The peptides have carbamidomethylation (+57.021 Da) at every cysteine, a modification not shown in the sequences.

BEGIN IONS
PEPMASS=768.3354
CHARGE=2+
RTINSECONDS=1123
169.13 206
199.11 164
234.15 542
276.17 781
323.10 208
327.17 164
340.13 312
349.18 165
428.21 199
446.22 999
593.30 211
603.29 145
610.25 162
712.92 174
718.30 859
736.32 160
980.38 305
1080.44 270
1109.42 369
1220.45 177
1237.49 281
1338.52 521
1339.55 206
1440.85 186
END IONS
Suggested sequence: QNNVDENEFPN(deam)SK
Certainty: good, 90%
Also possible: none
Modified residues: deamidation on N11
Calculated mass: 1534.6536 Da
Share of listed intensity explained: 35%
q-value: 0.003
Measured neutral mass: 1534.656 Da
Order not fixed by the main ion series: Q1-V4, D5-E8, S12-K13
Identified fragments: [(234.15, "y2"), (340.13, "b3-NH3"), (349.18, "y3"), (428.21, "y4-H2O"), (446.22, "y4"), (593.30, "y5"), (1080.44, "y9")]

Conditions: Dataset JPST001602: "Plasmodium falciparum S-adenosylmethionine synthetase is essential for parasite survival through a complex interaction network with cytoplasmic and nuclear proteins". Sample conditions: organism: Plasmodium falciparum; strain: NF54; extract: streptavidin pull-down of biotinylated proteins; method: nanoLC-MS/MS Orbitrap Exploris 480 DDA positive mode. Digestion enzyme: trypsin. Ion dissociation was performed by HCD.